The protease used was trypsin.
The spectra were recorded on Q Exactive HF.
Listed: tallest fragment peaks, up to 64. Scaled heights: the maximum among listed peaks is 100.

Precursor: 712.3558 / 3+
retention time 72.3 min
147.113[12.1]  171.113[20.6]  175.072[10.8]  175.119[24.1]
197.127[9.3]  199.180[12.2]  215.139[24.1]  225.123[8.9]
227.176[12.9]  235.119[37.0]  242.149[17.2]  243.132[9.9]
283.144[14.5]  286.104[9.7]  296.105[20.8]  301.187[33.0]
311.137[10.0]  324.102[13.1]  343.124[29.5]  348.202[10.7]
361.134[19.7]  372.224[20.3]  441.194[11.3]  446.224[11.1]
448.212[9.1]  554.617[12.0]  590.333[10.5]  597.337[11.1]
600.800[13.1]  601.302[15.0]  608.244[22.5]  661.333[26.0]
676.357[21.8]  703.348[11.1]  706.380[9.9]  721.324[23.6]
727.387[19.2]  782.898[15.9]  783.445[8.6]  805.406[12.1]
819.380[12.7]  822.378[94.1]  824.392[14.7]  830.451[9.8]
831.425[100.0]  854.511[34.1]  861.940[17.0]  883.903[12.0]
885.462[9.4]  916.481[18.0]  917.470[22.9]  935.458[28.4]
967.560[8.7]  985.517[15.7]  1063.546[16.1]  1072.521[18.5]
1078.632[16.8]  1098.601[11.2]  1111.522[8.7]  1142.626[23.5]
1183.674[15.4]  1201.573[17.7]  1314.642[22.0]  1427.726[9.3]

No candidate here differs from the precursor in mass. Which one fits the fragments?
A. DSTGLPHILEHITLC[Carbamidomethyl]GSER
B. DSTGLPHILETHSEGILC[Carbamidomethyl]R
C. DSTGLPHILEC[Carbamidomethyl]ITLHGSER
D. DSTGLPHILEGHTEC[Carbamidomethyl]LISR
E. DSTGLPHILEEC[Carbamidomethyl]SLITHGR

A, that is, DSTGLPHILEHITLC[Carbamidomethyl]GSER. Matched b and y ions by option: 16 for A, 10 for B, 11 for C, 10 for D and 11 for E.

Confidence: 0.99
Peak identities:
| m/z | ion |
|---|---|
| 171.113 | int GL |
| 175.072 | a2 |
| 175.119 | y1 |
| 197.127 | int IT-H2O |
| 199.180 | int IL-CO |
| 215.139 | int IT |
| 225.123 | int LE-H2O |
| 227.176 | int IL |
| 235.119 | int PH |
| 243.132 | int LE |
| 286.104 | b3-H2O |
| 343.124 | b4-H2O |
| 348.202 | int LPH |
| 361.134 | b4 |
| 448.212 | y4 |
| 590.333 | int PHILE |
| 600.800 | b11^2+ |
| 601.302 | b11^2+ 13C |
| 608.244 | y5 |
| 721.324 | y6 |
| 727.387 | int PHILEH |
| 782.898 | y13^2+ |
| 822.378 | y7 |
| 831.425 | y14^2+ |
| 916.481 | y16^2+ |
| 935.458 | y8 |
| 1063.546 | b10 |
| 1072.521 | y9 |
| 1201.573 | y10 |
| 1314.642 | y11 |
| 1427.726 | y12 |